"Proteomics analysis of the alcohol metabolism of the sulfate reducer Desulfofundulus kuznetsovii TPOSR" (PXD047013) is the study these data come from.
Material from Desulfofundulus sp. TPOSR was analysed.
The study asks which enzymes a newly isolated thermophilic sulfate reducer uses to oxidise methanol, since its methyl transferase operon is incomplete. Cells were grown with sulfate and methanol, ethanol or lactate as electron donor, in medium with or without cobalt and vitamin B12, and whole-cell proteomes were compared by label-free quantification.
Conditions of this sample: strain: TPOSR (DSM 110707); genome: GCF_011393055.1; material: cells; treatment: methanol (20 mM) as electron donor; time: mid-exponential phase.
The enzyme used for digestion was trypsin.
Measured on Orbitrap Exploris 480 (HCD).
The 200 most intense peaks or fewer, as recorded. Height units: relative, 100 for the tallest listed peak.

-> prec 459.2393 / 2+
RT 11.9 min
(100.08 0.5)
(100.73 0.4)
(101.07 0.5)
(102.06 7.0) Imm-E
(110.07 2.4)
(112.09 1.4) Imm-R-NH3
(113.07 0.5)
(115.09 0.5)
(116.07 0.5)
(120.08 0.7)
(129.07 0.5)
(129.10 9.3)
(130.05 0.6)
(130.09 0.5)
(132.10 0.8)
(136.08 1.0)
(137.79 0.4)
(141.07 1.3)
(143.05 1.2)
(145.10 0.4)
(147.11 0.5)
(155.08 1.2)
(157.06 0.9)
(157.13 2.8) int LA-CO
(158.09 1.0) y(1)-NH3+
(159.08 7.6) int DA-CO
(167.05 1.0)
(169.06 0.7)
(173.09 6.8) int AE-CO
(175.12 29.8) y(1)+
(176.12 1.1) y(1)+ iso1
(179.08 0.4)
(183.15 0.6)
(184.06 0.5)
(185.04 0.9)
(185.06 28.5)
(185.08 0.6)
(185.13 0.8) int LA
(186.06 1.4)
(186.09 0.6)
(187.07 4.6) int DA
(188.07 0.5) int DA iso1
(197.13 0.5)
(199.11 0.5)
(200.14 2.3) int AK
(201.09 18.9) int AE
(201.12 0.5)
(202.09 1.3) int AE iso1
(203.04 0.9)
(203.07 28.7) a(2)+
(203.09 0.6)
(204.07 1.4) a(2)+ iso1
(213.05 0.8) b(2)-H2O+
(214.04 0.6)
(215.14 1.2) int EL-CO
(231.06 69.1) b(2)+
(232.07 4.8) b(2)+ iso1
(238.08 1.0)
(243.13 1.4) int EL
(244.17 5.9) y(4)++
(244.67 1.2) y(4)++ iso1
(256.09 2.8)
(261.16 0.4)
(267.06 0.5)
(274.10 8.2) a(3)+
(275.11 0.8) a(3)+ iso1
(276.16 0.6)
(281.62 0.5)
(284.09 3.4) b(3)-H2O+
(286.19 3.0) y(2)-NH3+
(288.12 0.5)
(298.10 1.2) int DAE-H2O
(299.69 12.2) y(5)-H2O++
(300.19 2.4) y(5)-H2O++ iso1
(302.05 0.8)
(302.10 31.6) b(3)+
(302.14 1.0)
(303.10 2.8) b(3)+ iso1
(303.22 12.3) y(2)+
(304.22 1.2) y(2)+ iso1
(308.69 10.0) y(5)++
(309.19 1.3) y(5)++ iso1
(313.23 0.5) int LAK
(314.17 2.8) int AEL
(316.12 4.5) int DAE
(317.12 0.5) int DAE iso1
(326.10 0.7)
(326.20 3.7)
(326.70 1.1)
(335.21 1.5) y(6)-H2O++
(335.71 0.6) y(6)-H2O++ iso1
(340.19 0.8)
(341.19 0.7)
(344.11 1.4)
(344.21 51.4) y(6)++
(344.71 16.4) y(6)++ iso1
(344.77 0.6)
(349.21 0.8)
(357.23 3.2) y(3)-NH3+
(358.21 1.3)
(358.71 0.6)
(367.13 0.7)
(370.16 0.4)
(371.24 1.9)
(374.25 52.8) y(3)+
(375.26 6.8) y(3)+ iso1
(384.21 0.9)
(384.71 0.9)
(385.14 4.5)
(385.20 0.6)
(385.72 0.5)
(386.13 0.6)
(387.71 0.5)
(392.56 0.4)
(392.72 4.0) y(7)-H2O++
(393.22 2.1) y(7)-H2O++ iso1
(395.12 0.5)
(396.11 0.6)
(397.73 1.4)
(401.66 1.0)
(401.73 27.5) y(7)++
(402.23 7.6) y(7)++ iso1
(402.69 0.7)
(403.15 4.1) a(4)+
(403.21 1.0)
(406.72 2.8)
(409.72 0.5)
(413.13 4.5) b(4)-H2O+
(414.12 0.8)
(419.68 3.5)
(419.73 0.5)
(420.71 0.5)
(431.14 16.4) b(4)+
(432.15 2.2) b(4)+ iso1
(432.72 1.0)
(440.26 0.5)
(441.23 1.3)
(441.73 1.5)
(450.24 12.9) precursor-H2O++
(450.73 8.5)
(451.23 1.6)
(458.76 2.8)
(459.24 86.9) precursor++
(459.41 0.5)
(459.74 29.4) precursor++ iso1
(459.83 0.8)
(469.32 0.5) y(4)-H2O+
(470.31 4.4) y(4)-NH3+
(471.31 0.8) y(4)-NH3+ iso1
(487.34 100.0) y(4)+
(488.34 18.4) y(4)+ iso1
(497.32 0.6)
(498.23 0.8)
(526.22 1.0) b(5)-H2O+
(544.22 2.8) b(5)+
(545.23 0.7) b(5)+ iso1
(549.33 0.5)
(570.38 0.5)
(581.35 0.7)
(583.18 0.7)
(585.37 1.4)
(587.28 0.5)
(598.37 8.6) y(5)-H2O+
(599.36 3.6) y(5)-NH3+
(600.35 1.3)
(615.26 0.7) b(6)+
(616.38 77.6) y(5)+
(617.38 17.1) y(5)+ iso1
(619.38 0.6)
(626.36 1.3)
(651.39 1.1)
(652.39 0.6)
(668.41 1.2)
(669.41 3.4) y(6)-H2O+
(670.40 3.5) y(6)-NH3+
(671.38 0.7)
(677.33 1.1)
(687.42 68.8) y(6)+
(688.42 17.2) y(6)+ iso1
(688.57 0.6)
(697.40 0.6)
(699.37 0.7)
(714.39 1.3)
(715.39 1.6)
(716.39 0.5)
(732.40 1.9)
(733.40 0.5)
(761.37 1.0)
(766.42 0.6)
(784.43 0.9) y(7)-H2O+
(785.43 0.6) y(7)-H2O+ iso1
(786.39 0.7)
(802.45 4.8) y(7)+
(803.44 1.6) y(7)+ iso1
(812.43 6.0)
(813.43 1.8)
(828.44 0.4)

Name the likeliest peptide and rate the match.
* DDAELAKR, 99%

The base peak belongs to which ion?
mz=487.34; ion=y(4)+; description=the last 4 residues (LAKR), charge 1+